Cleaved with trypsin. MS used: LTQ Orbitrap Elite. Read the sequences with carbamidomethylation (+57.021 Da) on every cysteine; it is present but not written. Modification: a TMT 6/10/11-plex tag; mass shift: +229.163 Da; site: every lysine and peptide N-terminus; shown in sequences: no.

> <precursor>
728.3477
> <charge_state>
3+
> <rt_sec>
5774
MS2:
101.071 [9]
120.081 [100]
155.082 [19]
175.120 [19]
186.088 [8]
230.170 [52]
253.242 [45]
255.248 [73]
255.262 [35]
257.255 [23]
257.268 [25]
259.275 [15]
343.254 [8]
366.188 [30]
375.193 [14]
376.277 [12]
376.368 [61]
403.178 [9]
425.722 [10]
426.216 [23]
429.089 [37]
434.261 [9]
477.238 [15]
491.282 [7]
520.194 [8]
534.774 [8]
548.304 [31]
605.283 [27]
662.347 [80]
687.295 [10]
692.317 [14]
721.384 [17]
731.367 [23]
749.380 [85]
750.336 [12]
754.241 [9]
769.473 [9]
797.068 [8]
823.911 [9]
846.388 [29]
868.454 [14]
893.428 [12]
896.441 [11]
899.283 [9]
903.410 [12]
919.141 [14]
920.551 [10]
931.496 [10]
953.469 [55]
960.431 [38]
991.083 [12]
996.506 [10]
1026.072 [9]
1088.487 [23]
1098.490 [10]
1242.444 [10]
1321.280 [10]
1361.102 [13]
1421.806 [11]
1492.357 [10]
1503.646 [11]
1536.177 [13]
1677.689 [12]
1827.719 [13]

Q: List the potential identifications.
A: GFGGNSFGAAGAGGPGSGGANMR
How sure: 0.99

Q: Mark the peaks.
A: 120.08 = imm F; 749.38 = b6; 662.35 = b5; 953.47 = b8; 230.17 = intact tag; 960.43 = y11; 548.30 = b4; 846.39 = y9; 605.28 = y6; 1088.49 = y13; 731.37 = b6-H2O; 175.12 = y1; 155.08 = int GP; 721.38 = a6; 868.45 = a7; 692.32 = y7; 903.41 = y10; 896.44 = b7; 434.26 = b2; 403.18 = y3-NH3; 186.09 = int AN; 491.28 = b3

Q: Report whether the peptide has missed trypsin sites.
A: None present.

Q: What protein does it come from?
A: Heterogeneous nuclear ribonucleoprotein M (A0A3Q2DFE2), residues 587 to 609.

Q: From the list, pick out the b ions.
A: b2, b3, b4, b5, b6, b7 and b8.